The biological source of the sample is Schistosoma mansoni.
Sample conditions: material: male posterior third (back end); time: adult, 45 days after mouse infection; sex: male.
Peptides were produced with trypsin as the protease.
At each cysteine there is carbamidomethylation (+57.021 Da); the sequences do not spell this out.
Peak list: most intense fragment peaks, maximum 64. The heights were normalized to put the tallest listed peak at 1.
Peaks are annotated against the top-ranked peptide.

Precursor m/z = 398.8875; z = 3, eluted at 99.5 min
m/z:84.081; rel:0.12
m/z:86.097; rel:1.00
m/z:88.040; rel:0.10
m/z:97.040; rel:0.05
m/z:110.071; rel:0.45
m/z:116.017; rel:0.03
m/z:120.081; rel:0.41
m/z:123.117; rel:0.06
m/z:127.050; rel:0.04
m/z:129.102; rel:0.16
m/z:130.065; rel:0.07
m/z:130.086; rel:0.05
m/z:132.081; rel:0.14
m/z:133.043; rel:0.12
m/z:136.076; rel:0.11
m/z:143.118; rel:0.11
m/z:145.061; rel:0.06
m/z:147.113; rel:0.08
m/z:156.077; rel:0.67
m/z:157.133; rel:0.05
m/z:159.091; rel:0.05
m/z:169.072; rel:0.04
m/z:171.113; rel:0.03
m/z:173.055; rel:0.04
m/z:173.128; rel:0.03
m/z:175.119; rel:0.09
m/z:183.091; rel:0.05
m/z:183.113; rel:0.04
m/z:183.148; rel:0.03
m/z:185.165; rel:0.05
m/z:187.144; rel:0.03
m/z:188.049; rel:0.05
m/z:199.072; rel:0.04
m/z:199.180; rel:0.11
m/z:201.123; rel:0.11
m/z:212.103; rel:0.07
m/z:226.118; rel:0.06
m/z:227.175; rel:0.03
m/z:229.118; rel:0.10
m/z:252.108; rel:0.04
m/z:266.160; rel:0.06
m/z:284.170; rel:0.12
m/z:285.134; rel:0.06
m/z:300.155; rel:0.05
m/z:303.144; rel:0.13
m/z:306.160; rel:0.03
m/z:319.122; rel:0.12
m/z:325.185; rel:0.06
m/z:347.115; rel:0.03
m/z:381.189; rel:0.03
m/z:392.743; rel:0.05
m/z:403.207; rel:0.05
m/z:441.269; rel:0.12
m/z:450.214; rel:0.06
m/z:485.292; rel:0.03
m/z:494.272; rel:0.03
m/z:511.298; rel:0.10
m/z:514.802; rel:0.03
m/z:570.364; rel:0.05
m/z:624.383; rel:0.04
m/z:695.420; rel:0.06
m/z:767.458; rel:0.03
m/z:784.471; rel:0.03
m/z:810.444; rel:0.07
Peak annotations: 147.113 = y1; 284.170 = y2; 511.298 = y4; 624.383 = y5; 695.420 = y6; 810.444 = y7; 173.055 = b2; 129.102 = y1-H2O; 130.086 = y1-NH3; 266.160 = y2-H2O; 381.189 = y3-NH3; 494.272 = y4-NH3; 88.040 = a1; 145.061 = a2; 300.155 = int IDA; 84.081 = imm. K-NH3; 86.097 = imm. L/I; 110.071 = imm. H
Candidates: {"DGVIDAIINHK": 0.99}
PTMs: none
Explained intensity: 41%
Protein's organism: Schistosoma mansoni
Measured neutral mass: 1193.641 Da
Order not shown by the fragments: D1-G2, V3-I4, I8-N9